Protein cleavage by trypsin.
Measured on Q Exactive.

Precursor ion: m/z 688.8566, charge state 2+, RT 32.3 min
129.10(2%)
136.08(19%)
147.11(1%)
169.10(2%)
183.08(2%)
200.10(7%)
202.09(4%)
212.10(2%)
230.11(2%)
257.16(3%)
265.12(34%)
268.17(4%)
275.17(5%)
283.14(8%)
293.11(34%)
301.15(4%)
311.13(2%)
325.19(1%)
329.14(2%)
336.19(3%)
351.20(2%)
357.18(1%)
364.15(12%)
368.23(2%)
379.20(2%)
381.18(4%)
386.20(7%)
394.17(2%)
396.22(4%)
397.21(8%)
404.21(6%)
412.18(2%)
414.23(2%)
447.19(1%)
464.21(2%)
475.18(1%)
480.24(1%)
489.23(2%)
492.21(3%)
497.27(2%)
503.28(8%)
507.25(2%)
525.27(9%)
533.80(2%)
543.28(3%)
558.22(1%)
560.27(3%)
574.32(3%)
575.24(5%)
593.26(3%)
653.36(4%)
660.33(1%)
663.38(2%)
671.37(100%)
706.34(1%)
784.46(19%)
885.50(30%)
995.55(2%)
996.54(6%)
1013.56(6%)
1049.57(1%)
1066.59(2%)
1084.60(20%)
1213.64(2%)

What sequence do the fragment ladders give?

The 2+ precursor at m/z 688.8566 corresponds to a neutral mass of 1375.699 Da.

y series, reading in from the C-terminus, initial value water plus a proton (19.018):
y1 147.11: +128.09 = K
y2 275.17: +128.06 = Q
y3 404.21: +129.04 = E
y4 503.28: +99.07 = V
y5 574.32: +71.04 = A
y6 671.37: +97.05 = P
y7 784.46: +113.09 = L/I
y8 885.50: +101.04 = T
y9 1013.56: +128.06 = Q
y10 1084.60: +71.04 = A
y11 1213.64: +129.04 = E
Step from the last y ion to MH+: 163.07 = Y

b series, reading in from the N-terminus, initial value a proton (1.007):
b2 293.11: +292.10 = maybe E + Y; order not shown
b3 364.15: +71.04 = A
b4 492.21: +128.06 = Q
b5 593.26: +101.05 = T
b6 706.34: +113.08 = L/I

So the match is YEAQTIPAVEQK, and its mass works out to 1375.698 Da. The steps do not tell L from I, so the letters chosen there are not shown by the ladders.

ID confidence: 99%
What each peak is:
| m/z | ion |
|---|---|
| 147.11 | y1 |
| 275.17 | y2 |
| 404.21 | y3 |
| 503.28 | y4 |
| 574.32 | y5 |
| 671.37 | y6 |
| 336.19 | y6(2+) |
| 784.46 | y7 |
| 885.50 | y8 |
| 1013.56 | y9 |
| 1084.60 | y10 |
| 1213.64 | y11 |
| 293.11 | b2 |
| 364.15 | b3 |
| 492.21 | b4 |
| 593.26 | b5 |
| 706.34 | b6 |
| 129.10 | y1-18 |
| 257.16 | y2-18 |
| 386.20 | y3-18 |
| 653.36 | y6-18 |
| 995.55 | y9-18 |
| 996.54 | y9-17 |
| 1066.59 | y10-18 |
| 533.80 | y10-18(2+) |
| 475.18 | b4-17 |
| 575.24 | b5-18 |
| 265.12 | a2 |
| 464.21 | a4 |
| 169.10 | int. PA |
| 200.10 | int. AQ |
| 212.10 | int. QT-18 |
| 230.11 | int. QT |
| 268.17 | int. PAV |
| 283.14 | int. AQT-18 |
| 301.15 | int. AQT |
| 311.13 | int. EAQ-18 |
| 329.14 | int. EAQ |
| 357.18 | int. VEQ |
| 397.21 | int. PAVE |
| 414.23 | int. AQTI |
| 525.27 | int. PAVEQ |
| 136.08 | Imm-Y |